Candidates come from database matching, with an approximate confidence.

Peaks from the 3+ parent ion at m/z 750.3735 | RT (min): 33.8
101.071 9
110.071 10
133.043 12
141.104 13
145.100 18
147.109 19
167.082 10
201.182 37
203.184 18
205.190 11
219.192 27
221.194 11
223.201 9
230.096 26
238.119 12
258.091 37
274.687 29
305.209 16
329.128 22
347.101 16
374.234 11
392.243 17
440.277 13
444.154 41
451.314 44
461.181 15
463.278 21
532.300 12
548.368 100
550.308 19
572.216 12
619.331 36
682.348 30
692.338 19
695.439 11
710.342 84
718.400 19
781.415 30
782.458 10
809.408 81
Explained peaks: 101.071 imm Q, 133.043 imm C(cam), 230.096 int(PC(cam)-CO), 258.091 int(PC(cam)), 274.687 y2++, 305.209 whole tag, 329.128 int(PC(cam)A), 347.101 int(C(cam)AD), 392.243 b1, 444.154 int(PC(cam)AD), 451.314 y1, 463.278 b2, 532.300 b3-H2O, 548.368 y2, 550.308 b3, 682.348 a4, 692.338 b4-H2O, 695.439 y3, 710.342 b4, 781.415 a5, 782.458 y4, 809.408 b5
Suggested sequence: (itraq8)-SASC(cam)VPC(cam)ADQSSFPK(itraq8) [near certain]
PTMs: an iTRAQ 8-plex tag on the N-terminus, carbamidomethylation on C4, carbamidomethylation on C7 and an iTRAQ 8-plex tag on K15
Formula: C81[13C]14H153N25[15N]2O31S2
Theoretical neutral mass: 2248.1078 Da
Cleavages seen: 9 of 14
Precursor neutral mass: 2248.099 Da
Termini: one end was not made by the enzyme

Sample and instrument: Species of origin: Capra hircus. Sample details: strain: Anhui white goat; material: ovary; itraq mix: prepubertal and pubertal ovaries. The peptides result from digestion with trypsin. MS instrument: Q Exactive HF.